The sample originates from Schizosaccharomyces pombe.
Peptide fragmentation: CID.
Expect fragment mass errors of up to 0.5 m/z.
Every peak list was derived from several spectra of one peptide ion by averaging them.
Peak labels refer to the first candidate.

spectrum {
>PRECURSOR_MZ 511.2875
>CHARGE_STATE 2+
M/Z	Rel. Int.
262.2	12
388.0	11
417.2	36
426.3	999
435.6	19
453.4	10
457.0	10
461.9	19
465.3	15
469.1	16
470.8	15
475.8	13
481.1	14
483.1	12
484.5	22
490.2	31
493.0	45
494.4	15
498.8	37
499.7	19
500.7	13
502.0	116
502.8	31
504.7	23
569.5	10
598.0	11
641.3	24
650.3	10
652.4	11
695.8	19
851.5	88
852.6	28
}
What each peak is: 641.3 y5; 851.5 y7 +PI; 426.3 y7++; 417.2 y7-H2O++; 502.0 precursor-H2O++; 852.6 y7 isotope
Leading candidate: GIPIEIHDK, fairly high, 95%
Formula: C46H76N12O14; Monoisotopic mass: 1020.5604 Da; Source protein: DNA topoisomerase 2 (top2, P08096); Location: 169-177; Order not shown by the fragments: G1-I2, P3-I4, E5-K9